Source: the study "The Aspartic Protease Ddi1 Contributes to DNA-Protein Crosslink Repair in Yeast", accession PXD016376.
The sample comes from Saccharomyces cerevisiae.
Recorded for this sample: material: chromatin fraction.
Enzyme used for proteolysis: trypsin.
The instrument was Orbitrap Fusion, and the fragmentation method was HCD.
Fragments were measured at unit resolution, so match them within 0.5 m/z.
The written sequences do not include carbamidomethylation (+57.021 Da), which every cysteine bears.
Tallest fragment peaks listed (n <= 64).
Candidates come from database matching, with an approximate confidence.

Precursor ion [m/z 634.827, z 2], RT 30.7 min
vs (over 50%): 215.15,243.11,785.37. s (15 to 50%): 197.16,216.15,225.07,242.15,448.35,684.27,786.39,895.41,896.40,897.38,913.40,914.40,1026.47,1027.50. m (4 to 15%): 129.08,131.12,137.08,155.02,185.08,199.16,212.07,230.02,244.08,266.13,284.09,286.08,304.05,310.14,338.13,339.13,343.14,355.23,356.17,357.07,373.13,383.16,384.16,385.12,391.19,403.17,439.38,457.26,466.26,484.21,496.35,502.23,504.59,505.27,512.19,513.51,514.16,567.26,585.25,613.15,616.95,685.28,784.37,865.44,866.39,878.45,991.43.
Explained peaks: y1-18 (137.08); y1 (155.02); a2 (215.15); b2-18 (225.07); b2 (243.11); y2-18 (266.13); y2 (284.09); b3-18 (338.13); b3 (356.17); y3 (383.16); y8-18^2 (448.35); y8^2 (457.26); b4-18 (466.26); b4 (484.21); y4 (512.19); b5-18 (567.26); b5 (585.25); y6 (684.27); y6 iso1 (685.28); y7 (785.37); y7 iso1 (786.39); y8-18 (895.41); y8-17 (896.40); y8-17 iso1 (897.38); y8 (913.40); y8 iso1 (914.40); y9 (1026.47); y9 iso1 (1027.50)
Call: EIIQTGDEVEK[Label:13C(6)15N(2)]
Conf.: 99%
Chemical formula: C47[13C]6H89N11[15N]2O22
Calculated monoisotopic mass: 1267.6387 Da
Matched intensity: 71%
Source protein: Homoserine dehydrogenase (HOM6, P31116)
Position in protein: 158-168
Organism: Saccharomyces cerevisiae
Neutral mass: 1267.639 Da
Stretches of unproven order: E1-I2, G6-D7